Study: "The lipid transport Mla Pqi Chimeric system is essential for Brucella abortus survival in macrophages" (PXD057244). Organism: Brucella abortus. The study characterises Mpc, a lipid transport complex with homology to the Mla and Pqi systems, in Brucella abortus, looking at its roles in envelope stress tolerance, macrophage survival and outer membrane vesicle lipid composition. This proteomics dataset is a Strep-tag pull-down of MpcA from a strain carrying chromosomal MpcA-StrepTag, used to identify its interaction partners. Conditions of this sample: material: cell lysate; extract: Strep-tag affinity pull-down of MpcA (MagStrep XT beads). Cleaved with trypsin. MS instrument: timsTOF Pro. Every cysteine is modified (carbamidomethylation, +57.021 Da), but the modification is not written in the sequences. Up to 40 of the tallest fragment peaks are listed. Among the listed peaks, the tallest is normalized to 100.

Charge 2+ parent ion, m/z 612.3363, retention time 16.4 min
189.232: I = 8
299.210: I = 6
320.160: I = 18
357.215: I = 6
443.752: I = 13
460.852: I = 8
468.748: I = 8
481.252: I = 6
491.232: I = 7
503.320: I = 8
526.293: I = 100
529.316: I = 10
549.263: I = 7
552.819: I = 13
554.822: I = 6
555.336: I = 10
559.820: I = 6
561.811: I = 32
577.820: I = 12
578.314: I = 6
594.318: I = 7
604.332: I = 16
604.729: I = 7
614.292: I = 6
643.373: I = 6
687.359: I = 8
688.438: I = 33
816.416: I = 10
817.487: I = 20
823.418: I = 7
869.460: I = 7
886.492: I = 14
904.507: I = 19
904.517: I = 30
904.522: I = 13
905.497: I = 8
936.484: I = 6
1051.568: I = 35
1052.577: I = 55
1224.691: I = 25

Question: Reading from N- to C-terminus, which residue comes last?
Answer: Lysine, written K.

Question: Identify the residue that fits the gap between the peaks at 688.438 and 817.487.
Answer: Peak-to-peak difference 129.049; matches glutamate (E), residue mass 129.043.

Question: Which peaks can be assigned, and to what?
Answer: 503.320 [y5]; 688.438 [y7 +GK]; 817.487 [y8 +E]; 904.507 [y9 +S]; 1051.568 [y10 +F]; 526.293 [y10++]; 561.811 [y11++ +A]; 320.160 [b3 +TAF]; 886.492 [y9-H2O]; 443.752 [y9-H2O++]; 357.215 [int. TLAA]

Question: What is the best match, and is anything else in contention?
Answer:
- TAFSEGKTLAAK (99%)

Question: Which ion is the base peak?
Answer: You are looking at y10++ at m/z 526.293, which corresponds to the last 10 residues (FSEGKTLAAK), charge 2+.

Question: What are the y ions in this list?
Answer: y5, y7, y8, y9, y10 and y11.

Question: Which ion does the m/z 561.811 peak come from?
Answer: What appears at m/z 561.811 is y11++, namely the last 11 residues (AFSEGKTLAAK), charge 2+.